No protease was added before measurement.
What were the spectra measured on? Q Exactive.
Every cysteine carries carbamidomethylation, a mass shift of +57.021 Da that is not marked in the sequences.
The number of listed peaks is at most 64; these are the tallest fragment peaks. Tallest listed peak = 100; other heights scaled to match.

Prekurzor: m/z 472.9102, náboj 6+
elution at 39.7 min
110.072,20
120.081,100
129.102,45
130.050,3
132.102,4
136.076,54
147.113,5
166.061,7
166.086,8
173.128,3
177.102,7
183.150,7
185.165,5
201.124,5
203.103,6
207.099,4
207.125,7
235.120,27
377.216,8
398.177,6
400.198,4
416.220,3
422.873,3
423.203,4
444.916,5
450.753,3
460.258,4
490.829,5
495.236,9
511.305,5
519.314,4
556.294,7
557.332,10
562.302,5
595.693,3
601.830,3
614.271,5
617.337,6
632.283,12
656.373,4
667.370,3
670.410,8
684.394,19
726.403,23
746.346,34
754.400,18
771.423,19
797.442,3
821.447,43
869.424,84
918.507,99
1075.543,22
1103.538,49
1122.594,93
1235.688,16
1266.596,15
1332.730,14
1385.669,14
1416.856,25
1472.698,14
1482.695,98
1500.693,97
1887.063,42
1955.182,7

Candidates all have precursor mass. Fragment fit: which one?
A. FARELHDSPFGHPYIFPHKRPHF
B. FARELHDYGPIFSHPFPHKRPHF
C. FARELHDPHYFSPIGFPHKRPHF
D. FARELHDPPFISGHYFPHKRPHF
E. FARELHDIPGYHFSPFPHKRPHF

Answer: C (FARELHDPHYFSPIGFPHKRPHF). Matched b and y ions stand at 10 for A, 9 for B, 17 for C, 9 for D and 9 for E.

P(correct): 0.99
Ions assigned: y1 +F (166.086), y3 +PH (400.198), y4 +R (556.294), y5 +K (684.394), y6 +H (821.447), y7 +P (918.507), y9 +GF (1122.594), y10 +I (1235.688), y11 +P (1332.730), y11(3+) (444.916), b5 (617.337), b6 +H (754.400), b7 +D (869.424), b9 +PH (1103.538), b10 +Y (1266.596), b10(3+) (422.873), b12 +FS (1500.693), y5-17 (667.370), b12-18 (1482.695), a6 (726.403), a9 (1075.543), a12 (1472.698), internal PH-28 (207.125), internal PH (235.120), internal PHKR (519.314), internal PHYFS (632.283), imm. H (110.072), imm. F (120.081), imm. Y (136.076), b10(3+) 13C (423.203)